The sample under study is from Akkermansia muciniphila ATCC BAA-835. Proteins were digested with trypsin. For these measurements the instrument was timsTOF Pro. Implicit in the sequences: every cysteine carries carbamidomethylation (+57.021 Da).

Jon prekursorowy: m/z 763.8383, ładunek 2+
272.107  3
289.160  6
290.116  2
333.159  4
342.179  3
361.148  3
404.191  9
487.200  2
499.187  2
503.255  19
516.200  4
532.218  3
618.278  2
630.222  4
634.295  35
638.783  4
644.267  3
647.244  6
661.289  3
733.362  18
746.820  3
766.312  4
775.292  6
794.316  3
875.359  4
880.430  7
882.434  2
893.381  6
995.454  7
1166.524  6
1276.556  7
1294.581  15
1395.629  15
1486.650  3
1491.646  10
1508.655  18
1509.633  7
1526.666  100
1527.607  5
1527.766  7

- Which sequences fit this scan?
  #1 MTGAGNDFVMVDNR 99%

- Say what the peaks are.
  272.107 is b3-H2O | 289.160 is y2 | 290.116 is b3 | 333.159 is a4 | 361.148 is b4 | 404.191 is y3 | 503.255 is y4 | 532.218 is b6 | 630.222 is b7-NH3 | 634.295 is y5 | 638.783 is y12-H2O^2 | 647.244 is b7 | 733.362 is y6 | 766.312 is a8 | 794.316 is b8 | 875.359 is b9-H2O | 880.430 is y7 | 893.381 is b9 | 995.454 is y8 | 1166.524 is y10 | 1276.556 is y12-H2O | 1294.581 is y12 | 1395.629 is y13 | 1526.666 is precursor

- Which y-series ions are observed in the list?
  y2, y3, y4, y5, y6, y7, y8, y10, y12 and y13.

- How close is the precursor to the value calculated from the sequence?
  The calculated m/z comes out at 763.8400, for an error of -2.2 ppm.